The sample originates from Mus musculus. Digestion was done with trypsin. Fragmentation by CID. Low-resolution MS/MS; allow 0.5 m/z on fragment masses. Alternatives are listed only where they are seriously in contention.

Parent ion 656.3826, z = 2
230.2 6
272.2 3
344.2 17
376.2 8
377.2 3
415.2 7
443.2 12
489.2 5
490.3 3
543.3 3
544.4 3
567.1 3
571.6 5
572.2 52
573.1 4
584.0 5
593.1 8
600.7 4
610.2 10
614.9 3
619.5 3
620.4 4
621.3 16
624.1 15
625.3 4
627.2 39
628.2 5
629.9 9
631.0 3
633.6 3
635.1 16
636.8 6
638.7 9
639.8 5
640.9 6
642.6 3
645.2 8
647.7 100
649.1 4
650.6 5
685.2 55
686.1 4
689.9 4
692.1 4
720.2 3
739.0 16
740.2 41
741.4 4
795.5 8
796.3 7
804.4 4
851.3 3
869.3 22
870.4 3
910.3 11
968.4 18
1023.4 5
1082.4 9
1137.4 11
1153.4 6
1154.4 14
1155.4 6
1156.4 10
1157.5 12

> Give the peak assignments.
m/z 627.2: y_5
m/z 740.2: y_6
m/z 869.3: y_7
m/z 968.4: y_8
m/z 344.2: b_1
m/z 443.2: b_2
m/z 572.2: b_3
m/z 685.2: b_4
m/z 910.3: b_6
m/z 1023.4: b_7
m/z 1137.4: b_8
m/z 610.2: y_5-NH3
m/z 851.3: y_7-H2O
m/z 415.2: a_2
m/z 647.7: parent-H2O++
m/z 573.1: b_3 isotope
m/z 628.2: y_5 isotope
m/z 686.1: b_4 isotope
m/z 741.4: y_6 isotope
m/z 870.4: y_7 isotope

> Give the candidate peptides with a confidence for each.
1. [+229.1629]-NVEIPQLNR | 99%

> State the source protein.
MMS19 nucleotide excision repair protein homolog (Mms19, Q9D071), residues 729 to 737.